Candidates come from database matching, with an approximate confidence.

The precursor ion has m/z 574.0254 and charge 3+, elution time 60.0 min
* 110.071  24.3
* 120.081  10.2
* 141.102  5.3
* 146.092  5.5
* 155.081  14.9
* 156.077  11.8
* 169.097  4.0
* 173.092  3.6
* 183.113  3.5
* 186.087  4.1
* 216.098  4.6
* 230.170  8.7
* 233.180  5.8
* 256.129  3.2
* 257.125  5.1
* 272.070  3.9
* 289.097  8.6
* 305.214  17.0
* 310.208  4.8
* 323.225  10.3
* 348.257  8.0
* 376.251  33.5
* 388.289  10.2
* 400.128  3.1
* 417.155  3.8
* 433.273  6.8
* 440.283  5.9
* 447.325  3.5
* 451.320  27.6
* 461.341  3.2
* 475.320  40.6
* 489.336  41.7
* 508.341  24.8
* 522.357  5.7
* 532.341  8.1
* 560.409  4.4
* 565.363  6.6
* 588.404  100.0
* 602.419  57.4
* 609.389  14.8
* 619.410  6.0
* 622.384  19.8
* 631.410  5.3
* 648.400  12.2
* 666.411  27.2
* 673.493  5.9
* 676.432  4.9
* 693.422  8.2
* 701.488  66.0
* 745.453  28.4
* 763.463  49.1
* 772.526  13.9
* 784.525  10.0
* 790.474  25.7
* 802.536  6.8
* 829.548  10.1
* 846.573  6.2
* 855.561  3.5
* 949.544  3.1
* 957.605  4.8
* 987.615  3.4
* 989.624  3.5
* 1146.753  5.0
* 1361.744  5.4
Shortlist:
- [TMTpro]-AVLIAGQPGTGK[TMTpro]	99%
Modified residues: a TMTpro tag on the N-terminus and a TMTpro tag on K12
Chemical formula: C65[13C]14H136N16[15N]4O21
Calculated mass: 1719.0540 Da
Precursor mass error: +0.2 ppm
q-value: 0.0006
Protein match: RuvB-like helicase (Ruvbl2, A0A8I6AAZ0)
Residues: 69-80
Protein's organism: Rattus norvegicus
Residues whose order the peaks leave open: none
Annotated peaks:
* 110.071  24.3 unassigned
* 120.081  10.2 unassigned
* 141.102  5.3 unassigned
* 146.092  5.5 unassigned
* 155.081  14.9 PG internal
* 156.077  11.8 unassigned
* 169.097  4.0 unassigned
* 173.092  3.6 unassigned
* 183.113  3.5 unassigned
* 186.087  4.1 GQ internal
* 216.098  4.6 GTG internal
* 230.170  8.7 unassigned
* 233.180  5.8 unassigned
* 256.129  3.2 PGT internal
* 257.125  5.1 AGQ internal
* 272.070  3.9 unassigned
* 289.097  8.6 unassigned
* 305.214  17.0 tag ion
* 310.208  4.8 unassigned
* 323.225  10.3 unassigned
* 348.257  8.0 a(1)+
* 376.251  33.5 b(1)+
* 388.289  10.2 unassigned
* 400.128  3.1 unassigned
* 417.155  3.8 unassigned
* 433.273  6.8 unassigned
* 440.283  5.9 unassigned
* 447.325  3.5 a(2)+
* 451.320  27.6 y(1)+
* 461.341  3.2 unassigned
* 475.320  40.6 b(2)+
* 489.336  41.7 unassigned
* 508.341  24.8 y(2)+
* 522.357  5.7 unassigned
* 532.341  8.1 unassigned
* 560.409  4.4 a(3)+
* 565.363  6.6 unassigned
* 588.404  100.0 b(3)+
* 602.419  57.4 unassigned
* 609.389  14.8 y(3)+
* 619.410  6.0 unassigned
* 622.384  19.8 unassigned
* 631.410  5.3 unassigned
* 648.400  12.2 y(4)-H2O+
* 666.411  27.2 y(4)+
* 673.493  5.9 a(4)+
* 676.432  4.9 unassigned
* 693.422  8.2 unassigned
* 701.488  66.0 b(4)+
* 745.453  28.4 y(5)-H2O+
* 763.463  49.1 y(5)+
* 772.526  13.9 b(5)+
* 784.525  10.0 unassigned
* 790.474  25.7 unassigned
* 802.536  6.8 unassigned
* 829.548  10.1 b(6)+
* 846.573  6.2 unassigned
* 855.561  3.5 unassigned
* 949.544  3.1 unassigned
* 957.605  4.8 b(7)+
* 987.615  3.4 unassigned
* 989.624  3.5 unassigned
* 1146.753  5.0 unassigned
* 1361.744  5.4 unassigned

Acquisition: Source species: Rattus norvegicus. The sample: material: hippocampus; time: aged (70 weeks old at start); tmt mix: ethanol gavage and water gavage rats; fraction: 5. The proteins were cleaved with trypsin. The mass spectrometer was Q Exactive HF.